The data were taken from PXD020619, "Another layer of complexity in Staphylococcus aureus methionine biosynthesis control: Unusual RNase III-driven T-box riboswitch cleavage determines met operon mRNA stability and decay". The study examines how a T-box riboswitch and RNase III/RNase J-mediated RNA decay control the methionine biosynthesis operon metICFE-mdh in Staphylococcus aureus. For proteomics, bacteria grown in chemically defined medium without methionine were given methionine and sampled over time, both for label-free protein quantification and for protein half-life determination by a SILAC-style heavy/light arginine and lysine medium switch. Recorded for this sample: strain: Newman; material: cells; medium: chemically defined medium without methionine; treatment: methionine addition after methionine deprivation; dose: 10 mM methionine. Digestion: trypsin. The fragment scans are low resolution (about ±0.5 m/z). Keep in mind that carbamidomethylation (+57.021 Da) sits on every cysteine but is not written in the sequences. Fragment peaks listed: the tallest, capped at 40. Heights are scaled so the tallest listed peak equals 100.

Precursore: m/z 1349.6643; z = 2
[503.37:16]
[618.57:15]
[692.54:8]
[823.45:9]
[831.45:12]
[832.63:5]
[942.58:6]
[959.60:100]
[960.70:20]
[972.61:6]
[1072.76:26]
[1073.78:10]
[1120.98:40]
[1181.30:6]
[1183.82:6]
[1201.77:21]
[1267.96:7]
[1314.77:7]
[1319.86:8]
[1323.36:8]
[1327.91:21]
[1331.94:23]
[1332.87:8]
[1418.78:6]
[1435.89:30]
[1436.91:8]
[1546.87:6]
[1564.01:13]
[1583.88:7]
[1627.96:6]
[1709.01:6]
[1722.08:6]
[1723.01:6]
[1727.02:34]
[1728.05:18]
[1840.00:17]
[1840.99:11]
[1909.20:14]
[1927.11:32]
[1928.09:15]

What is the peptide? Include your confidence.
{"TNQDTVLSIYQSFELPEDDSRIK": "firm, 99%"}

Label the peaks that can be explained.
y8+ = 959.60 | y19++ = 1120.98 | y14+ = 1727.02 | y16+ = 1927.11 | y12+ = 1435.89 | y9+ = 1072.76 | y10+ = 1201.77 | y8+ M+1 = 960.70 | y14+ M+1 = 1728.05 | y15+ = 1840.00 | y4+ = 503.37 | y5+ = 618.57 | y16+ M+1 = 1928.09 | y13+ = 1564.01 | a8+ = 831.45 | y15+ M+1 = 1840.99 | y9+ M+1 = 1073.78 | y12+ M+1 = 1436.91 | y13-NH3+ = 1546.87 | y8-NH3+ = 942.58 | y14-H2O+ = 1709.01 | b15-H2O+ = 1722.08 | y12-NH3+ = 1418.78 | y10-H2O+ = 1183.82 | b9+ = 972.61

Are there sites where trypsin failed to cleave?
1 skipped, after R21.

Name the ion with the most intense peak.
The signal at m/z 959.60 is annotated y8+: the last 8 residues (PEDDSRIK), charge 1+.

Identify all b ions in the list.
b9.